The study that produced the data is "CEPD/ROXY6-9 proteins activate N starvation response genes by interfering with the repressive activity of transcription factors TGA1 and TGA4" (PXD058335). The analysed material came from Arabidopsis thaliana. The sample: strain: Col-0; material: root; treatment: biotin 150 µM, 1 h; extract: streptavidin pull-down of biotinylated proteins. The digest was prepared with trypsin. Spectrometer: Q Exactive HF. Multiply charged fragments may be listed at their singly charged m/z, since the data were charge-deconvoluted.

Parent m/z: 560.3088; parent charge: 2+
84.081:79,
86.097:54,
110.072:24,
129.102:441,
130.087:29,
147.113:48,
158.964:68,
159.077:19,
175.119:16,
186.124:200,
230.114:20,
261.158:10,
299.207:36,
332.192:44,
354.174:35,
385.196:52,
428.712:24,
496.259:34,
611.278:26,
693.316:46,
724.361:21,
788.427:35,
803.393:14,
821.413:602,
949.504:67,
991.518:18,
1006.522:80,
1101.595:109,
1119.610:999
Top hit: LGKPIAADAGGK with a sodium ion in place of a proton (+21.982 Da) (unlocalised) (90%)
Peak annotations:
84.081:79 "imm K-NH3",
86.097:54 "imm L/I",
110.072:24 "?",
129.102:441 "y1-H2O",
130.087:29 "y1-NH3",
147.113:48 "y1",
158.964:68 "?",
159.077:19 "?",
175.119:16 "?",
186.124:200 "y2-H2O",
230.114:20 "?",
261.158:10 "y3",
299.207:36 "b3",
332.192:44 "y4",
354.174:35 "y8-NH3++",
385.196:52 "?",
428.712:24 "?",
496.259:34 "?",
611.278:26 "y7",
693.316:46 "?",
724.361:21 "y8",
788.427:35 "b8",
803.393:14 "y9-H2O",
821.413:602 "y9",
949.504:67 "y10",
991.518:18 "?",
1006.522:80 "y11",
1101.595:109 "?",
1119.610:999 "precursor"